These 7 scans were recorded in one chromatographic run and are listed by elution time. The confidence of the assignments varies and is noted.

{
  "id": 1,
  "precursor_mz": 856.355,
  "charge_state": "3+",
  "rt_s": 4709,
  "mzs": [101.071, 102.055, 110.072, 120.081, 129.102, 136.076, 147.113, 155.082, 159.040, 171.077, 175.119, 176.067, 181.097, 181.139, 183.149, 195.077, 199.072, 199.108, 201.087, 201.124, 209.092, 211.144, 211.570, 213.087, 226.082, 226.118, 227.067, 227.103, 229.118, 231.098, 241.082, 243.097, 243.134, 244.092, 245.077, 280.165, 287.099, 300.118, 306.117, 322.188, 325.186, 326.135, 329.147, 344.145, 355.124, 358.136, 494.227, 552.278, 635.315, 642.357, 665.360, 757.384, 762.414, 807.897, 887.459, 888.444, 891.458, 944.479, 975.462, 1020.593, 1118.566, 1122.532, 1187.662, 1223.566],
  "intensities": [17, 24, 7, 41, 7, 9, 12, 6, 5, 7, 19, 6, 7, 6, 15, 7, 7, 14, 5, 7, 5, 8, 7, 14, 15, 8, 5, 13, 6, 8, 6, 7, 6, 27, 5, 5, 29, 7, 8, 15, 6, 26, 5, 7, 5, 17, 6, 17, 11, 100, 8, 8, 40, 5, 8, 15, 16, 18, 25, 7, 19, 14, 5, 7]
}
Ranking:
- (carb)-DQAENEDGAQENTFSMDPQLER (confidence 90%)
Peaks accounted for:
642.357  y5
120.081  Imm-F
287.099  b2
244.092  int DGA
975.462  y8
102.055  Imm-E
175.119  y1
101.071  Imm-Q
358.136  b3
1122.532  y9
757.384  y6
1223.566  y10
159.040  b1
329.147  int QAE

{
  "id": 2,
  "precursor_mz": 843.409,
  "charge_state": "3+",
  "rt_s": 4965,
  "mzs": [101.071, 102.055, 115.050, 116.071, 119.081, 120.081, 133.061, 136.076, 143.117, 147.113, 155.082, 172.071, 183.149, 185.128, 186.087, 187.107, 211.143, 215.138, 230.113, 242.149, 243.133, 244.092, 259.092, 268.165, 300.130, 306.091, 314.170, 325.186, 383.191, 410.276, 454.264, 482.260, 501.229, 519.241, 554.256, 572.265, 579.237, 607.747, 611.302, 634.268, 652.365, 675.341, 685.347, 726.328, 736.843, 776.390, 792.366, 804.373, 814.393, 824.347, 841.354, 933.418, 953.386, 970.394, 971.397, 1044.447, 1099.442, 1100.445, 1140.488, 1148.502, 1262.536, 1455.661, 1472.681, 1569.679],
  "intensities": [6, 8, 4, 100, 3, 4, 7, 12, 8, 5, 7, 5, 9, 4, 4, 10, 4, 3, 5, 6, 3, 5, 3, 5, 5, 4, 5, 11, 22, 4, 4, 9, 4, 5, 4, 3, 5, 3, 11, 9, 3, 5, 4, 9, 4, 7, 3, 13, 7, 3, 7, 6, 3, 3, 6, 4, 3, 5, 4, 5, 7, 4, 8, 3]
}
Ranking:
- TQDGVALEIQPLNSQEGIDNEEK selected as M+1 (confidence 70%)
- TQDGVALEIQ(deam)PLNSQEGIDNEEK (confidence 15%)
Peaks accounted for, taking the likeliest candidate:
804.373  y7
325.186  int PLN
634.268  y5
102.055  Imm-E
1472.681  y13
814.393  b8
1262.536  y11
101.071  Imm-Q
933.418  y8
230.113  b2
147.113  y1
1148.502  y10
314.170  int ALE
519.241  y4
554.256  b6-H2O
685.347  b7
501.229  b5
736.843  y13++
1455.661  y13-NH3
1044.447  y9-NH3
572.265  b6
792.366  y14-NH3++

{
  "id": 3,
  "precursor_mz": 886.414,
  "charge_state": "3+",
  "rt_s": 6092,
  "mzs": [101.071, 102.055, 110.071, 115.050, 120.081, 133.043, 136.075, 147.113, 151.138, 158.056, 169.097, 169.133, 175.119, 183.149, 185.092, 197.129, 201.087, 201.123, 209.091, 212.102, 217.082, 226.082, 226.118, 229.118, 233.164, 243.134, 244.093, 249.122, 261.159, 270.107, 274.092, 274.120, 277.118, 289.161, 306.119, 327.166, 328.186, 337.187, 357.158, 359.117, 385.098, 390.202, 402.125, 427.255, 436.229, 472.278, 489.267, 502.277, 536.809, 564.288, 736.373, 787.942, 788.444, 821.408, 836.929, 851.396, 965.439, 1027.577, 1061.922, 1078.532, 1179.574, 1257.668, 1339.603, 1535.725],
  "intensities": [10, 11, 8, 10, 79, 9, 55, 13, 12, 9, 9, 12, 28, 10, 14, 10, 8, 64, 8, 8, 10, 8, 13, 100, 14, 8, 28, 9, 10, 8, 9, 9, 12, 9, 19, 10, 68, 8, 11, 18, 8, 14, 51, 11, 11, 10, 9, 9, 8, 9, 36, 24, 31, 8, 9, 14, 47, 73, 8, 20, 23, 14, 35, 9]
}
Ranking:
- DLVVYENSSNPVC(cam)TLNDTAQFNR selected as M+1 (confidence 40%)
- DLVVYEN(deam)SSNPVC(cam)TLNDTAQFNR (confidence 25%)
- DLVVYENSSN(deam)PVC(cam)TLNDTAQFNR (confidence 25%)
Peaks accounted for, taking the likeliest candidate:
229.118  b2
120.081  Imm-F
328.186  b3
201.123  a2
136.075  Imm-Y
965.439  y8
736.373  y6
1339.603  y11
244.093  int EN
175.119  y1
1179.574  y10
1078.532  y9
851.396  y7
169.133  int PV-CO
427.255  b4
102.055  Imm-E
357.158  int PVC(cam)
436.229  y3
197.129  int PV
101.071  Imm-Q
217.082  int DT
1535.725  y13
564.288  y4
289.161  y2
133.043  Imm-C(cam)
212.102  int NP
226.082  int EN-H2O

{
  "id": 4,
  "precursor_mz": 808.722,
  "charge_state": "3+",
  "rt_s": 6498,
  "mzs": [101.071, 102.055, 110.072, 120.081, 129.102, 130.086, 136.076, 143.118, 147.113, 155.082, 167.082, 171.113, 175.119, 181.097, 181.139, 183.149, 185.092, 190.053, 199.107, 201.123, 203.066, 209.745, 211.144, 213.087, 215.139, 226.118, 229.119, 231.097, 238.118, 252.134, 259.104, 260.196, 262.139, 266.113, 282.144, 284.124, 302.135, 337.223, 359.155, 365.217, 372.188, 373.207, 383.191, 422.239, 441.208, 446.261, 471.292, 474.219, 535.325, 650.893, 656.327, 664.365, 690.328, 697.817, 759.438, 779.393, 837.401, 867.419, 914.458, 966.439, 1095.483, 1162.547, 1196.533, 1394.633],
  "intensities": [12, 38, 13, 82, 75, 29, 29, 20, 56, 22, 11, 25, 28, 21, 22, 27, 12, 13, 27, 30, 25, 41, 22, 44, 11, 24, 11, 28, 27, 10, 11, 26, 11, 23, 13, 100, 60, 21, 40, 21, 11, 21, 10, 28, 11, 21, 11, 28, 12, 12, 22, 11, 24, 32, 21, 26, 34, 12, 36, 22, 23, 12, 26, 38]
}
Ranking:
- DSVGVSGNLSLPTTEEFEDDAIK selected as M+1 (confidence 90%)
Peaks accounted for:
284.124  b3-H2O
120.081  Imm-F
129.102  y1-H2O
302.135  b3
147.113  y1
359.155  b4
1394.633  y12
102.055  Imm-E
837.401  y7
697.817  y12++
130.086  y1-NH3
1196.533  y10
260.196  y2
203.066  b2
690.328  y6
1095.483  y9
966.439  y8
446.261  y4
372.188  int SGNL
259.104  int SGN

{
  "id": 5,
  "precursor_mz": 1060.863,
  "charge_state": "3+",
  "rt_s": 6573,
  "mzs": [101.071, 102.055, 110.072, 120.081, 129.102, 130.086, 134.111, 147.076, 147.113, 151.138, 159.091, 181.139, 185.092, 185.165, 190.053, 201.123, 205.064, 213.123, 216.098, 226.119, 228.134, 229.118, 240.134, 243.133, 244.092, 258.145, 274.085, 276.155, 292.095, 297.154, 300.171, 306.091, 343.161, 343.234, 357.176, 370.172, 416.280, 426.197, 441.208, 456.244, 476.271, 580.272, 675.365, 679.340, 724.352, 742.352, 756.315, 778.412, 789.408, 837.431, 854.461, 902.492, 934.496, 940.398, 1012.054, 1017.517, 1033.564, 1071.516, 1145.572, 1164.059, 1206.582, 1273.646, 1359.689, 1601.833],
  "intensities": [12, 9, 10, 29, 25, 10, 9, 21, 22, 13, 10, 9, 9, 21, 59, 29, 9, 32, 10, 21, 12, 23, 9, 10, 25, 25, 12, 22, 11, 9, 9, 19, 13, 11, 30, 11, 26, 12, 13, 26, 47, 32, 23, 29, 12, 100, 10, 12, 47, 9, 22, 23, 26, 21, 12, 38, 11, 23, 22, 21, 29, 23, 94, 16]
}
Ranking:
- VLENVEGLPSPGSQAAEDLQQDINAQSLEK selected as M+1 (confidence 90%)
Peaks accounted for:
789.408  y7
476.271  y4
1017.517  y9
357.176  int LEN
456.244  b4
258.145  y2-H2O
129.102  y1-H2O
1071.516  y20++
902.492  y8
675.365  y6
1273.646  y11
854.461  b8
147.113  y1
276.155  y2
1145.572  y10
185.165  a2
441.208  int PGSQA
343.161  int ENV
101.071  Imm-Q
426.197  int PSPGS
724.352  b7-NH3
370.172  int PGSQ
130.086  y1-NH3
837.431  b8-NH3
102.055  Imm-E

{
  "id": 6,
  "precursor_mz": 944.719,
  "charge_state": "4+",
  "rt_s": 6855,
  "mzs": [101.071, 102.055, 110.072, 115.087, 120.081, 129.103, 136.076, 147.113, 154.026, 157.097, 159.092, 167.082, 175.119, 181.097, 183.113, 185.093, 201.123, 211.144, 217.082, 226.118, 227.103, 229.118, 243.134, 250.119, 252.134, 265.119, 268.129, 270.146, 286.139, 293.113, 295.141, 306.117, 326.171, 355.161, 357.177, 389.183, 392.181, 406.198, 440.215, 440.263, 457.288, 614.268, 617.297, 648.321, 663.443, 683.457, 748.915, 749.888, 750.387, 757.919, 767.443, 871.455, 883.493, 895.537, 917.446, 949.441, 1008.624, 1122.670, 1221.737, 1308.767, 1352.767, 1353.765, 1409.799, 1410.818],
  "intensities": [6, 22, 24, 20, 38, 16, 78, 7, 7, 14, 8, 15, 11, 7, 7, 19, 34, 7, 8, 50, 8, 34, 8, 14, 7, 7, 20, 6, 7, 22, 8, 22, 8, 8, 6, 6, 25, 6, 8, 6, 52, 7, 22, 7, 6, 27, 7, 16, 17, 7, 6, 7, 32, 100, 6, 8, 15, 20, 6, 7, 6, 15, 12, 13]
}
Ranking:
- VEYELSEEGDEPQYLDLPSTATSVNIPDLLPGRK selected as M+1 (confidence 70%)
- VEYELSEEGDEPQ(deam)YLDLPSTATSVNIPDLLPGRK (confidence 20%)
Peaks accounted for, taking the likeliest candidate:
895.537  y8
136.076  Imm-Y
457.288  y4
226.118  int PQ
201.123  a2
229.118  b2
883.493  y17++
683.457  y6
392.181  b3
293.113  int EY
617.297  int PQYLD
102.055  Imm-E
1122.670  y10
268.129  int PST-H2O
185.093  int PS
129.103  y1-H2O
167.082  int PS-H2O
1008.624  y9
157.097  int PS-CO
1409.799  y13
227.103  int EP
217.082  int SE
355.161  int EPQ
326.171  int DLP
243.134  int EL
440.215  int NIPD
1308.767  y12
265.119  int EY-CO
286.139  int PST
211.144  int LP
147.113  y1
440.263  y4-NH3
101.071  Imm-Q
389.183  int PQY
1221.737  y11
406.198  int YEL
357.177  int PSTA

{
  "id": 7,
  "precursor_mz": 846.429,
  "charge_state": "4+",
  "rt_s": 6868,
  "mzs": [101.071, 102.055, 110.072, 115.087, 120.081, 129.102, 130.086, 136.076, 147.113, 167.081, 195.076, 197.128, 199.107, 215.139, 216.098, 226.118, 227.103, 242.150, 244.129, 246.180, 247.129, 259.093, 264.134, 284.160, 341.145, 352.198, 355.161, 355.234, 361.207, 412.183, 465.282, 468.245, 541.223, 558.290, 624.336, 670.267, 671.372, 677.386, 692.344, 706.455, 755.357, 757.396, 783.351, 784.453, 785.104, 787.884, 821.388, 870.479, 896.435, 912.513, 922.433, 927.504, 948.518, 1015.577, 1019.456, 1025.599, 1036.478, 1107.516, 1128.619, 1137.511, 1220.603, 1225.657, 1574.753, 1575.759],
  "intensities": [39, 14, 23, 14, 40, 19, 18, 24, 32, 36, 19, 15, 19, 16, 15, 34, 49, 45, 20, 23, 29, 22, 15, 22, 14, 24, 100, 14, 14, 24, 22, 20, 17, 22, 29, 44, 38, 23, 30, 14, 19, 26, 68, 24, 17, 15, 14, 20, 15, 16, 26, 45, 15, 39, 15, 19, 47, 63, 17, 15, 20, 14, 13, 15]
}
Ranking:
- STLQQLLQLPQGEEEIPEQIANTETTEDVK selected as M+1 (confidence 85%)
Peaks accounted for:
355.161  int PEQ
1107.516  y10
1036.478  y9
670.267  int PQGEEE
101.071  Imm-Q
671.372  b6
147.113  y1
692.344  y6
922.433  y8
412.183  int PQGE
784.453  b7
246.180  y2
558.290  b5
284.160  b3-H2O
468.245  int IPEQ
1220.603  y11
1025.599  b9
129.102  y1-H2O
130.086  y1-NH3
541.223  int PQGEE
912.513  b8
787.884  y14++
1575.759  y14 isotope
1019.456  y9-NH3
821.388  y7
361.207  y3
102.055  Imm-E
355.234  int QLL
1574.753  y14

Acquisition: The sample was prepared from Homo sapiens. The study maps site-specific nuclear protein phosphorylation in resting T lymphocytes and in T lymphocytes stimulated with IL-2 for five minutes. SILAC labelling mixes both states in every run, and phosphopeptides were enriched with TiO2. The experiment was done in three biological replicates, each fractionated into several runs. The sample: material: T lymphocyte nuclei; extract: TiO2 phosphopeptide enrichment; silac mix: resting vs IL-2 stimulated 5 min. Protease: trypsin. Fragmentation type: HCD.